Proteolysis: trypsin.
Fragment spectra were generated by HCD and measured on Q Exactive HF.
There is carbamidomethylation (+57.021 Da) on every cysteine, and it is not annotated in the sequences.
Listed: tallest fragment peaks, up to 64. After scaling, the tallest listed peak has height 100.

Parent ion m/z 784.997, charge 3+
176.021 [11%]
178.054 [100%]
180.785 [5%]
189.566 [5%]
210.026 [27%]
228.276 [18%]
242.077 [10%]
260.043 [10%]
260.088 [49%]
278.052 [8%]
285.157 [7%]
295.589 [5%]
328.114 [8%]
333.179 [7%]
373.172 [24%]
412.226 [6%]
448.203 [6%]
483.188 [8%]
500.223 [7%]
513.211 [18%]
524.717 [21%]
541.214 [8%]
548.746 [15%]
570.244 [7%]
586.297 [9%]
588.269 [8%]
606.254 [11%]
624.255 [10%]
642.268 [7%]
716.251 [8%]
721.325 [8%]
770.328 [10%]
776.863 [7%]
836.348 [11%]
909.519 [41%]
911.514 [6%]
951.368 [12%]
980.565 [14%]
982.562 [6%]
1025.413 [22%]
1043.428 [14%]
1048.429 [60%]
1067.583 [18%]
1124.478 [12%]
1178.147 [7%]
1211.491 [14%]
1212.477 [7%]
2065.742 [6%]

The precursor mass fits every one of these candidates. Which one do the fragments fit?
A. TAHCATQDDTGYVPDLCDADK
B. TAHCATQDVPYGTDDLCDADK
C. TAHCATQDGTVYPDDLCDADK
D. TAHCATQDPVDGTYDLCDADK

TAHCATQDGTVYPDDLCDADK (C). The b and y ion matches total 7 for A, 8 for B, 13 for C and 7 for D.

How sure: near certain
Peak assignments: 328.114 -> internal PDD | 333.179 -> y(3) | 373.172 -> internal DGTV | 448.203 -> y(4) | 513.211 -> b(10)-H2O++ | 524.717 -> y(9)++ | 541.214 -> b(5) | 606.254 -> y(10)++ | 624.255 -> b(6)-H2O | 642.268 -> b(6) | 721.325 -> y(6) | 770.328 -> b(7) | 836.348 -> y(7) | 951.368 -> y(8) | 1025.413 -> b(10)-H2O | 1043.428 -> b(10) | 1048.429 -> y(9) | 1124.478 -> b(11)-H2O | 1211.491 -> y(10)